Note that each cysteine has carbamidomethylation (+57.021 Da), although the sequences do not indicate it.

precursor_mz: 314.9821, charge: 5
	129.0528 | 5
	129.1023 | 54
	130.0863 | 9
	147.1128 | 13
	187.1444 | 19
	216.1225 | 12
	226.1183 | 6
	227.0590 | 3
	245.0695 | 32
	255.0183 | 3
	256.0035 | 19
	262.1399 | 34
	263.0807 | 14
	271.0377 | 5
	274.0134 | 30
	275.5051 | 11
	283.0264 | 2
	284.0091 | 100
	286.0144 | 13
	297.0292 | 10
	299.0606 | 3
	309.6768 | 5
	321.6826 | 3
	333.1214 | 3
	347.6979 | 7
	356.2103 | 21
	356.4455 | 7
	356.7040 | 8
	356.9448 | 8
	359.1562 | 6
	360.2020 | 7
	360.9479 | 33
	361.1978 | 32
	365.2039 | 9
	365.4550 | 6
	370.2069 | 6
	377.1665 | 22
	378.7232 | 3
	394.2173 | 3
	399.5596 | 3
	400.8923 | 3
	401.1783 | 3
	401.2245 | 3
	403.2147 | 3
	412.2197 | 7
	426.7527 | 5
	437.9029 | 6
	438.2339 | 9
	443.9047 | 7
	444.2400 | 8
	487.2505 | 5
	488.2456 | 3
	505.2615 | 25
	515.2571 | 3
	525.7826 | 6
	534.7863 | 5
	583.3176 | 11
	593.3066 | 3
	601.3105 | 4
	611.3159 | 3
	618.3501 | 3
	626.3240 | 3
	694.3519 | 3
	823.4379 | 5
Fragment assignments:
| m/z | ion |
|---|---|
| 129.1023 | y1-H2O |
| 262.1399 | y2 |
| 505.2615 | y4 |
| 377.1665 | y3 |
| 356.2103 | b9 3+ |
| 147.1128 | y1 |
| 130.0863 | y1-NH3 |
| 444.2400 | y11 3+ M+1 |
| 360.2020 | y6 2+ |
| 443.9047 | y11 3+ |
| 359.1562 | y3-H2O |
| 370.2069 | b6 2+ |
| 426.7527 | b7 2+ |
| 309.6768 | y5 2+ |
| 487.2505 | y4-H2O |
| 321.6826 | b5 2+ |
| 401.2245 | y10 3+ M+1 |
| 401.1783 | int EDR |
| 400.8923 | y10 3+ |
| 618.3501 | y5 |
First choice: IKEDRPITIKDDK
Match confidence: 0.99
Monoisotopic mass: 1569.8726 Da
Matched intensity: 34%
Bonds covered: 10 of 12
Taxon: Homo sapiens
Order not fixed by the main ion series: I1-K2, D4-R5

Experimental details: Sample from Homo sapiens. The sample was digested using trypsin. Dissociation method: HCD.